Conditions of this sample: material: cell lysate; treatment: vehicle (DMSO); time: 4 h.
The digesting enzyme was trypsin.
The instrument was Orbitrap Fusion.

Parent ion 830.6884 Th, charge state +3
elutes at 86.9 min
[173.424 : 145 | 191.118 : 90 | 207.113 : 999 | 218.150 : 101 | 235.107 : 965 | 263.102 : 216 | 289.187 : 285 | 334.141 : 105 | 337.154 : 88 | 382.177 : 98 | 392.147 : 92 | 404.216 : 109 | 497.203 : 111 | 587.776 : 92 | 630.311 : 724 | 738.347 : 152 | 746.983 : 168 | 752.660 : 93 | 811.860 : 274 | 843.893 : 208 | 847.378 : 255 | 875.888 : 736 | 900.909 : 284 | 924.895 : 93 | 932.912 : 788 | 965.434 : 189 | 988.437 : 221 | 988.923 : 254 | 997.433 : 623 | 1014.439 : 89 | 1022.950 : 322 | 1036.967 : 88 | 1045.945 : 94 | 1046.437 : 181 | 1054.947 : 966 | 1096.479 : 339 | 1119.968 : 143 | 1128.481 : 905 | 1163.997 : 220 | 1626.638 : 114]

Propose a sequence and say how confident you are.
{"YAFDENGAM[Oxidation]TAEWSRDPEDAAK": "99%"}

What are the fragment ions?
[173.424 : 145 n/a | 191.118 : 90 n/a | 207.113 : 999 a2 | 218.150 : 101 y2 | 235.107 : 965 b2 | 263.102 : 216 internal FD | 289.187 : 285 y3 | 334.141 : 105 internal AFD | 337.154 : 88 n/a | 382.177 : 98 b3 | 392.147 : 92 internal FDE | 404.216 : 109 y4 | 497.203 : 111 b4 | 587.776 : 92 y10^2 | 630.311 : 724 y6 | 738.347 : 152 y13^2 | 746.983 : 168 n/a | 752.660 : 93 y20^3 | 811.860 : 274 y14^2 | 843.893 : 208 y16-CH4SO^2 | 847.378 : 255 y15^2 | 875.888 : 736 y16^2 | 900.909 : 284 y17-CH4SO^2 | 924.895 : 93 n/a | 932.912 : 788 y17^2 | 965.434 : 189 y18-CH4SO^2 | 988.437 : 221 n/a | 988.923 : 254 y18-NH3^2 | 997.433 : 623 y18^2 | 1014.439 : 89 n/a | 1022.950 : 322 y19-CH4SO^2 | 1036.967 : 88 n/a | 1045.945 : 94 y19-H2O^2 | 1046.437 : 181 y19-NH3^2 | 1054.947 : 966 y19^2 | 1096.479 : 339 y20-CH4SO^2 | 1119.968 : 143 y20-NH3^2 | 1128.481 : 905 y20^2 | 1163.997 : 220 y21^2 | 1626.638 : 114 n/a]